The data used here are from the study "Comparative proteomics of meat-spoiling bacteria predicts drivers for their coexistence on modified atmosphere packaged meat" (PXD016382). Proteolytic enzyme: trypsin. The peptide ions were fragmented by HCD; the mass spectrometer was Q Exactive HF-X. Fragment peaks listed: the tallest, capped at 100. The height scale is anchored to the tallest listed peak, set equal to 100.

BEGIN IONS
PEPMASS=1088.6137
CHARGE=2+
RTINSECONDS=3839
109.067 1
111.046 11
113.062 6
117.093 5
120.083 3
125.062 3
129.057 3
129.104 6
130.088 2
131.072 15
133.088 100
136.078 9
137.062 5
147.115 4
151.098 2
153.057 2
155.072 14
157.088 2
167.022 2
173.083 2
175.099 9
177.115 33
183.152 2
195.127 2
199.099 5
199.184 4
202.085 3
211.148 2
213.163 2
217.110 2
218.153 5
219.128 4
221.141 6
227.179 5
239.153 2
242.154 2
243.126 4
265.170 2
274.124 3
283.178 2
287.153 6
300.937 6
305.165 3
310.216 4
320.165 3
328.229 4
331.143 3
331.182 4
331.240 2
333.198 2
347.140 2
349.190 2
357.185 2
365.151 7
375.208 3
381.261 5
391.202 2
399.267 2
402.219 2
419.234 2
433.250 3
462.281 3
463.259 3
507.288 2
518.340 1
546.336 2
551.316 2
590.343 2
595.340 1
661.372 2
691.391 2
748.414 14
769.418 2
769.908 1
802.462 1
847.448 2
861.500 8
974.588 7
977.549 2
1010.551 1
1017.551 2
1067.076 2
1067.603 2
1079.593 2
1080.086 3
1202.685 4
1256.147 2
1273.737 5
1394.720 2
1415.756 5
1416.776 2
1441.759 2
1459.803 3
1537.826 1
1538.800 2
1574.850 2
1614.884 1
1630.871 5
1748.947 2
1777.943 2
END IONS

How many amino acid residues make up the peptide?
21 residues in total.

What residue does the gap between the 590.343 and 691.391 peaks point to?
The distance between the peaks is 101.048, which fits the residue mass of threonine (T), 101.048.

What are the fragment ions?
ion	m/z
y1 +K	147.115
y2 +A	218.153
y3 +I	331.240
y4 +M	462.281
y5 +Q	590.343
y6 +T	691.391
y7 +G	748.414
y8 +L	861.500
y9 +L	974.588
y12 +ADI	1273.737
y14 +GE	1459.803
y16 +GN	1630.871
y17 +F	1777.943
b2 +LL	227.179
b3 +T	328.229
b4 +A	399.267
b5 +F	546.336
y1-H2O	129.104
y1-NH3	130.088
b3-H2O	310.216
a2	199.184
a5	518.340
precursor-H2O++	1079.593
precursor-NH3++	1080.086
internal TAF	320.165
internal LTAF	433.250
immonium F	120.083

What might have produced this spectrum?
LLTAFGNGEADILLGTQMIAK (90%)

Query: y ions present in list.
y1, y2, y3, y4, y5, y6, y7, y8, y9, y12, y14, y16 and y17.

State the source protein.
Replication restart protein PriA (priA, A0AAW8R9G9, Carnobacterium divergens), residues 598 to 618 (other genes whose proteins hold it: 2).

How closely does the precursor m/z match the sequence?
The theoretical value, m/z 1088.5877, yields a relative error of +23.8 ppm.

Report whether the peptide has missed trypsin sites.
Missed cleavages: none.